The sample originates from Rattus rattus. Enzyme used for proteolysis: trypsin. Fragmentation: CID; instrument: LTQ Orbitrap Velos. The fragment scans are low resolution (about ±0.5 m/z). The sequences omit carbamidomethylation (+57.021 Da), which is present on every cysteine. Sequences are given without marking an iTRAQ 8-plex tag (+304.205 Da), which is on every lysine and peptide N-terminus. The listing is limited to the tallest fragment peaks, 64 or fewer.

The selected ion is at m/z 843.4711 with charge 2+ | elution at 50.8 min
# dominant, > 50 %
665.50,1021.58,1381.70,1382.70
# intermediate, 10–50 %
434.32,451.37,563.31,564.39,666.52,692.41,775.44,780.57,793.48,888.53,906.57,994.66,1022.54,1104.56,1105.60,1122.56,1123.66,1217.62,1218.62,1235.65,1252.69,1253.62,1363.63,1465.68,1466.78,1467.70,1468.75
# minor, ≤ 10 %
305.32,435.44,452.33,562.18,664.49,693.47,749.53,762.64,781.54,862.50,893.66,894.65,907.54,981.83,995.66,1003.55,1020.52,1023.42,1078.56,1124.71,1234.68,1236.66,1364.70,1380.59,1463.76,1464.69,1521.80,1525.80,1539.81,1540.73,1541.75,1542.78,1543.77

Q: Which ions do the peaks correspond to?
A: 451.37 = y1+ +K, 665.50 = y3+ +TI, 780.57 = y4+ +D, 893.66 = y5+ +L, 994.66 = y6+ +T, 1123.66 = y7+ +E, 1252.69 = y8+ +E, 434.32 = b1+ +E, 563.31 = b2+ +E, 692.41 = b3+ +E, 793.48 = b4+ +T, 906.57 = b5+ +L, 1021.58 = b6+ +D, 1122.56 = b7+ +T, 1235.65 = b8+ +I, 762.64 = y4-H2O+, 1234.68 = y8-H2O+, 775.44 = b4-H2O+, 888.53 = b5-H2O+, 1003.55 = b6-H2O+, 1104.56 = b7-H2O+, 1217.62 = b8-H2O+, 664.49 = a3+, 435.44 = b1+ isotope, 452.33 = y1+ isotope, 666.52 = y3+ isotope, 693.47 = b3+ isotope, 781.54 = y4+ isotope, 894.65 = y5+ isotope, 907.54 = b5+ isotope, 995.66 = y6+ isotope, 1022.54 = b6+ isotope, 1105.60 = b7-H2O+ isotope, 1124.71 = y7+ isotope, 1218.62 = b8-H2O+ isotope, 1236.66 = b8+ isotope, 1253.62 = y8+ isotope

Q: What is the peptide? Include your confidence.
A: EEETLDTIK [very strong, 99%]

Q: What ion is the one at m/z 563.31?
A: Ion b2+ is the peak at m/z 563.31: the first 2 residues (EE), charge 1+.

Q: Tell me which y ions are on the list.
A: y1, y3, y4, y5, y6, y7 and y8.

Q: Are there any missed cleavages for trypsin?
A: No missed cleavages.

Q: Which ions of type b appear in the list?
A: b1, b2, b3, b4, b5, b6, b7 and b8.